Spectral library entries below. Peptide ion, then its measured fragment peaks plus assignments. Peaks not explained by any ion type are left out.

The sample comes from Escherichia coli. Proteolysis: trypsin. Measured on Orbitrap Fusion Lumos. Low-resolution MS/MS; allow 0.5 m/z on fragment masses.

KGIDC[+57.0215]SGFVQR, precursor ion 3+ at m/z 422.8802
-----
pic 606.29 / 284 (y5)
pic 549.31 / 283 (y4)
pic 403.28 / 123 (y3 13C)
pic 402.27 / 685 (y3)
pic 303.16 / 356 (y2)
pic 299.20 / 187 (b3)
pic 286.13 / 297 (y2-NH3)
pic 285.12 / 105 (y2-H2O)
pic 186.12 / 213 (b2)
pic 175.14 / 570 (y1)
pic 169.13 / 130 (b2-NH3)
pic 158.09 / 134 (a2 or y1-NH3)
pic 157.09 / 99 (y1-H2O)
pic 120.10 / 1000 (F immonium)
-----
Probability correct: 0.99